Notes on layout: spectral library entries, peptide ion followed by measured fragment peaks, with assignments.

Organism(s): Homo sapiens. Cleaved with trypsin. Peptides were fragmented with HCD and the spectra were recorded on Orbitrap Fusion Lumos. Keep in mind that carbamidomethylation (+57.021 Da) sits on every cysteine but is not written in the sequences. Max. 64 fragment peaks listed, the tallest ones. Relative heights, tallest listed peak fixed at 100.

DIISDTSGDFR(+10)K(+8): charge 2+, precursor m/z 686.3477
{120.081, 4} imm(F)
{129.102, 5}
{136.076, 11}
{137.117, 5} y(1)-H2O
{159.077, 4}
{160.043, 6}
{173.129, 4}
{175.120, 8}
{178.054, 100}
{178.246, 4}
{180.050, 15}
{199.181, 9}
{201.124, 39} a(2)
{209.129, 4}
{210.026, 27}
{212.022, 4}
{227.176, 6}
{229.119, 23} b(2)
{237.125, 4}
{254.151, 10}
{264.074, 6}
{282.146, 9}
{284.162, 6}
{296.046, 14}
{342.204, 4} b(3)
{345.226, 4}
{366.169, 3}
{411.190, 6}
{457.096, 10}
{468.308, 12} y(3)
{503.262, 5}
{515.754, 10} y(9)(2+)
{560.283, 7}
{563.287, 3} y(10)-H2O(2+)
{572.294, 15} y(10)(2+)
{632.305, 6}
{640.358, 5} y(5)
{659.352, 3}
{677.340, 4} precursor-H2O(2+)
{727.391, 10} y(6)
{761.348, 9}
{799.390, 4}
{828.436, 17} y(7)
{832.386, 12}
{842.476, 3}
{885.409, 9}
{894.392, 6}
{905.481, 3}
{906.003, 4}
{914.417, 6}
{927.013, 4}
{940.506, 5}
{941.513, 7}
{943.461, 18} y(8)
{961.431, 15}
{962.457, 5}
{976.522, 3}
{1012.489, 6} y(9)-H2O
{1029.508, 11}
{1030.500, 57} y(9)
{1074.448, 7}
{1090.472, 9}
{1143.587, 17} y(10)
{1145.488, 18}
Match confidence: 99%

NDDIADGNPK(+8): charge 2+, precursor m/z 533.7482
{129.102, 10}
{131.118, 14}
{136.075, 61}
{137.116, 41} y(1)-H2O
{138.055, 7}
{147.112, 12}
{155.127, 6} y(1)
{175.119, 9}
{178.053, 7}
{184.072, 11}
{185.055, 7}
{193.097, 8}
{201.123, 9}
{202.083, 18} a(2)
{207.068, 10}
{207.113, 11}
{210.026, 7}
{213.051, 10} b(2)-NH3
{221.086, 11}
{225.043, 7}
{225.123, 10}
{230.077, 56} b(2)
{234.169, 8} y(2)-H2O
{239.095, 13}
{242.150, 14}
{244.165, 15}
{252.180, 39} y(2)
{292.130, 20}
{328.079, 12} b(3)-NH3
{345.105, 47} b(3)
{391.712, 12}
{404.252, 9}
{423.245, 29} y(4)
{459.687, 10}
{465.170, 7}
{468.208, 15}
{473.683, 18}
{482.200, 7}
{516.249, 9}
{517.223, 13}
{519.224, 9}
{525.240, 11} precursor-NH3(2+)
{538.273, 32} y(5)
{608.309, 7}
{609.310, 100} y(6)
{696.328, 13}
{705.290, 73}
{722.393, 30} y(7)
{753.363, 7}
{754.412, 8}
{776.327, 67}
{782.416, 33}
{807.356, 11}
{819.400, 6}
{825.370, 68}
{837.422, 39} y(8)
{848.389, 9}
{849.378, 7}
{936.400, 25}
{939.393, 8}
{952.446, 14} y(9)
{953.436, 18}
{962.431, 21}
{996.418, 6}
Match confidence: 99%

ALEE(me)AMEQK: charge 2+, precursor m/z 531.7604
{110.071, 9}
{120.081, 3}
{129.102, 8} y(1)-H2O
{136.075, 5}
{137.116, 5}
{147.112, 4} y(1)
{157.133, 58} a(2)
{175.118, 4}
{178.134, 5}
{185.128, 28} b(2)
{195.076, 2}
{215.139, 4}
{223.155, 75}
{227.103, 3}
{243.134, 4}
{247.111, 7}
{251.150, 45}
{255.098, 4}
{257.161, 4} y(2)-H2O
{258.145, 7} y(2)-NH3
{273.110, 3}
{275.171, 9} y(2)
{280.068, 3}
{288.203, 3}
{314.171, 6} b(3)
{326.136, 5} int. EE(me)A-H2O
{327.212, 3}
{344.146, 4} int. EE(me)A
{369.178, 3}
{381.178, 7}
{386.203, 8} y(3)-H2O
{404.215, 7} y(3)
{416.299, 4}
{429.201, 2}
{446.238, 3}
{457.173, 2}
{486.236, 3}
{500.238, 5}
{535.255, 13} y(4)
{569.273, 2}
{571.334, 9}
{587.283, 3}
{606.294, 24} y(5)
{617.858, 4}
{630.383, 3}
{640.319, 3}
{658.339, 3}
{663.302, 4}
{672.386, 3}
{672.888, 4}
{673.392, 11}
{676.331, 3}
{715.386, 3}
{731.346, 3} y(6)-H2O
{741.415, 2}
{749.352, 26} y(6)
{759.428, 3}
{794.429, 6}
{811.440, 7}
{812.442, 100}
{860.387, 10} y(7)-H2O
{878.395, 47} y(7)
{917.489, 3}
{925.533, 3}
Match confidence: 90%

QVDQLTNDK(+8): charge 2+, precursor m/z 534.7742
{133.061, 7}
{137.103, 5}
{137.116, 9} y(1)-H2O
{155.127, 11} y(1)
{182.129, 18}
{183.113, 48}
{200.139, 38} a(2)
{210.124, 9} b(2)-H2O
{211.108, 12} b(2)-NH3
{226.082, 3}
{228.134, 7} b(2)
{234.133, 3}
{244.093, 24} int. DQ
{252.142, 3} y(2)-H2O
{270.154, 16} y(2)
{312.156, 4}
{325.151, 7} b(3)-H2O
{326.135, 16} b(3)-NH3
{331.126, 3} int. TND
{343.162, 15} b(3)
{354.693, 5} y(6)-H2O(2+)
{357.176, 3} int. DQL
{367.171, 6} y(3)-NH3
{382.687, 4}
{384.198, 24} y(3)
{403.694, 5}
{412.699, 8} y(7)-NH3(2+)
{426.200, 6}
{432.197, 3}
{444.211, 3} int. LTND
{453.211, 8} b(4)-H2O
{454.198, 14} b(4)-NH3
{467.233, 3} y(4)-H2O
{468.220, 7} y(4)-NH3
{484.245, 4}
{485.246, 62} y(4)
{504.249, 3}
{516.765, 4}
{517.258, 10}
{525.270, 6}
{525.771, 100} precursor-H2O(2+)
{551.281, 3}
{566.296, 8} b(5)-H2O
{567.282, 6} b(5)-NH3
{580.316, 4} y(5)-H2O
{581.305, 3} y(5)-NH3
{597.330, 3}
{598.330, 42} y(5)
{649.335, 3}
{667.341, 3} b(6)-H2O
{668.336, 4}
{708.374, 5} y(6)-H2O
{709.363, 23} y(6)-NH3
{726.388, 15} y(6)
{770.355, 3}
{781.388, 3} b(7)-H2O
{806.383, 4}
{823.403, 4} y(7)-H2O
{824.394, 8} y(7)-NH3
{840.418, 5}
{841.417, 72} y(7)
{896.416, 10} b(8)-H2O
{897.408, 7}
{940.485, 10} y(8)
Match confidence: 99%